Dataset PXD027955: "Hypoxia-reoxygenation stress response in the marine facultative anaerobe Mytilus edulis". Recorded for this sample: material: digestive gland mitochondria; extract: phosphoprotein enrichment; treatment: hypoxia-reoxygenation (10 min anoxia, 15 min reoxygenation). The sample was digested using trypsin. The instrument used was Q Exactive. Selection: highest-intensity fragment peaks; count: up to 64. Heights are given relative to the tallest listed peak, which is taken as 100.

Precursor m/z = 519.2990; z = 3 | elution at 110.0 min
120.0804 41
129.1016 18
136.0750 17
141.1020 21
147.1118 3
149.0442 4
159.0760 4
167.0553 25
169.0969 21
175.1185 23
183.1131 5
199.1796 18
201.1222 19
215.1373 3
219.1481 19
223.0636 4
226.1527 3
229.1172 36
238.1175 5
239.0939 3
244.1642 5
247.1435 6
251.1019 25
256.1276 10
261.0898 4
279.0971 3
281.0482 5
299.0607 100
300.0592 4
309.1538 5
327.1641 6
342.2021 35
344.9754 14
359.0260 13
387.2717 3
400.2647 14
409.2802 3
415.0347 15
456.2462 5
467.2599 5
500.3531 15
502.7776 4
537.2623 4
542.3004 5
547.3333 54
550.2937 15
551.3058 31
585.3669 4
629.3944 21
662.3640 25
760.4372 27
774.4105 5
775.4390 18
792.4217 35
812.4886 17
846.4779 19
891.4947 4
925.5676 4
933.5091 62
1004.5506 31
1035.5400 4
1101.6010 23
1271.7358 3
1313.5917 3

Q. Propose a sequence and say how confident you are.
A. LDLIPASALDFPKR
How sure: near certain

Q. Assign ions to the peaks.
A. y1 at 175.1185 | y3 at 400.2647 | y4 at 547.3333 | y5 at 662.3640 | y6 at 775.4390 | y7 at 846.4779 | y8 at 933.5091 | y8^2 at 467.2599 | y9 at 1004.5506 | y9^2 at 502.7776 | y10 at 1101.6010 | y10^2 at 551.3058 | b2 at 229.1172 | b3 at 342.2021 | y10-18^2 at 542.3004 | a2 at 201.1222 | int(PA-28) at 141.1020 | int(AS) at 159.0760 | int(PA) at 169.0969 | int(PK) at 226.1527 | int(PAS-18) at 238.1175 | int(PAS) at 256.1276 | int(PASA) at 327.1641 | immonium F at 120.0804

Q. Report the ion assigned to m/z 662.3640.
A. m/z 662.3640 is labelled y5, which refers to the last 5 residues (DFPKR), charge 1+.

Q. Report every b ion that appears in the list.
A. b2 and b3.

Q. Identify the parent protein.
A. Potassium channel subfamily K member 9,Potassium channel subfamily K member 10,Potassium channel subfamily K member 16 (MEDL_19329, A0A8S3RDV3), residues 67 to 80.